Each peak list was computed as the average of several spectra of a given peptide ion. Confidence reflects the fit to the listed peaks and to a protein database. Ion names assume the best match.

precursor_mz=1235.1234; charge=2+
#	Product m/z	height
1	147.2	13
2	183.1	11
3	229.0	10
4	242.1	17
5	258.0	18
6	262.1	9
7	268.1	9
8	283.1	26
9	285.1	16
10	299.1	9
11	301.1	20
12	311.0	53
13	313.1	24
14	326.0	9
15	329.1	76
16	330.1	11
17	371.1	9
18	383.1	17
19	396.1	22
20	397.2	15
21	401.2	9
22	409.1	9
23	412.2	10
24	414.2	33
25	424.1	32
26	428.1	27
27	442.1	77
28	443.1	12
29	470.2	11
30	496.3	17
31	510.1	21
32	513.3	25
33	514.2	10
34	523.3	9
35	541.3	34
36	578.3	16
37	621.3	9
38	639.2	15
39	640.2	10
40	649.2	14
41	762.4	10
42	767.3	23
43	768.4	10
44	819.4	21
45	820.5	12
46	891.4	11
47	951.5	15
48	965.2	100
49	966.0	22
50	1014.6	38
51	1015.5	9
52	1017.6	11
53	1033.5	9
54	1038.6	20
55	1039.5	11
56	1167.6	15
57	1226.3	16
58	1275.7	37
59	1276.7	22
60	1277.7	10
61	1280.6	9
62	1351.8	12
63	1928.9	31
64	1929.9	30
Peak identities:
147.2 y1
262.1 y2
409.1 y3
510.1 y4
639.2 y5
767.3 y6
951.5 y8
1038.6 y9
1167.6 y10
1280.6 y11
1928.9 y17
965.2 y17^2+
1014.6 y18^2+
258.0 b3
329.1 b4
442.1 b5
541.3 b6
183.1 b2-18
311.0 b4-18
424.1 b5-18
523.3 b6-18
301.1 a4
414.2 a5
513.3 a6
621.3 y5-18 or b7-17
1226.3 precursor-18^2+
443.1 b5 isotope
768.4 y6 isotope
1039.5 y9 isotope
1929.9 y17 isotope
ID: EAGAIVPTSYEALESAIKETFDK - 0.99
Elemental formula: C110H173N25O39
Intensity explained: 61%
Order not shown by the fragments: E1-G3, P7-A12, A16-I17

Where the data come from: Sample source (organism): Zea mays. Fragmentation was carried out by HCD. Fragment m/z values are accurate only to about 0.5.